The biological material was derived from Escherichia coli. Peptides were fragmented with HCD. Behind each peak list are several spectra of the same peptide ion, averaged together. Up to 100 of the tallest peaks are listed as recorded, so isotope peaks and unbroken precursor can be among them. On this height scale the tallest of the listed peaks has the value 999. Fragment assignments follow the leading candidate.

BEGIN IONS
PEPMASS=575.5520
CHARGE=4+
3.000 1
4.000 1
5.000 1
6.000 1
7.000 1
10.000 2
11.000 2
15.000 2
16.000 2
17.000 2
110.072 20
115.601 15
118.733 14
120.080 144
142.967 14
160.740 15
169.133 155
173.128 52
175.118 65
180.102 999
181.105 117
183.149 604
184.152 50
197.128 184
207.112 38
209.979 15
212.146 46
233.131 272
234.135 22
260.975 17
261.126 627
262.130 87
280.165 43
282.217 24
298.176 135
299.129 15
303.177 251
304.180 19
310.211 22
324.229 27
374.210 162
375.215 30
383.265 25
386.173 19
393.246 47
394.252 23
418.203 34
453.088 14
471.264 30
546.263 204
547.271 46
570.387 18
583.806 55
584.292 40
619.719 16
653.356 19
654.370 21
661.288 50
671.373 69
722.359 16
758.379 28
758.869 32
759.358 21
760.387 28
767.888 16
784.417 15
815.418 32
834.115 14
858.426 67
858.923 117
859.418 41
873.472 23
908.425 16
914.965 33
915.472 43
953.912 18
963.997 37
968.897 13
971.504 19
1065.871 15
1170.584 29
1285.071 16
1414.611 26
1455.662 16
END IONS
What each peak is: 175.118 y1 +R, 303.177 y3 +GA, 418.203 y4 +D, 546.263 y6 +GA, 661.288 y7 +D, 583.806 y11^2, 858.426 y16^2, 914.965 y17^2 +I, 261.126 b2 +LM[Oxidation], 374.210 b3 +L, 471.264 b4 +P, 671.373 b6 +IS, 197.128 b2-CH4SO, 310.211 b3-CH4SO, 233.131 a2, 280.165 internal PIS-H2O, 298.176 internal PIS, 324.229 internal LPI, 110.072 imm(H), 120.080 imm(F), 234.135 a2 M+1, 262.130 b2 M+1, 304.180 y3 M+1, 375.215 b3 M+1, 547.271 y6 M+1, 858.923 y16^2 M+1, 859.418 y16^2 M+2, 915.472 y17^2 M+1
Proposed sequence: LM[Oxidation]LPISLSFDHRVIDGADGAR, 99%
Modifications: oxidation on M2; Chemical formula: C100H163N29O31S; Share of listed intensity explained: 50%; Backbone bonds with an ion: 11 of 20; Protein's organism: Escherichia coli; Stretches of unproven order: L1-M2, L7-D10, H11-I14, G16-A17, G19-A20